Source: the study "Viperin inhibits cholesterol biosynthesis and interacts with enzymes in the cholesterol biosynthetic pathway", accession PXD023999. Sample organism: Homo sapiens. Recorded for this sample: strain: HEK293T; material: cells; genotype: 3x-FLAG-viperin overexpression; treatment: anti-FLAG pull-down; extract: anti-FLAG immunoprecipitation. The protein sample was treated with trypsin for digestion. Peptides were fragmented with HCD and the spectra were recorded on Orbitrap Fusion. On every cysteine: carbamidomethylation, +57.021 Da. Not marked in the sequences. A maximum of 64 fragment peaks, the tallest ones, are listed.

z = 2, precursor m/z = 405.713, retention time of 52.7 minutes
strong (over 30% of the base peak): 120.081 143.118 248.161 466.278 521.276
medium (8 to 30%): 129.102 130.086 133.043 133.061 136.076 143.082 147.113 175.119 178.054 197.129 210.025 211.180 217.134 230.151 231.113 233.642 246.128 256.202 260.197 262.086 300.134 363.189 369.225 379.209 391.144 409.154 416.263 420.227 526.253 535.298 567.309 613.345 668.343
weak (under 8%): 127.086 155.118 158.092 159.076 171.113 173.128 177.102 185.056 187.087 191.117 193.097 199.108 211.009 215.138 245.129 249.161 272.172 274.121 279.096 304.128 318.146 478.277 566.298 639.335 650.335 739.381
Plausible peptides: {"AAFTCIK": "firm"}
Elemental formula: C36H59N9O10S
Species: Homo sapiens
Neutral mass: 809.411 Da
Residues whose order the peaks leave open: none
Annotation: 147.113 y1 +K; 260.197 y2 +I; 420.227 y3 +C; 521.276 y4 +T; 668.343 y5 +F; 739.381 y6 +A; 143.082 b2 +AA; 129.102 y1-H2O; 130.086 y1-NH3; 650.335 y5-H2O; 391.144 int. FTC-H2O; 409.154 int. FTC; 120.081 imm F; 133.043 imm C(cam)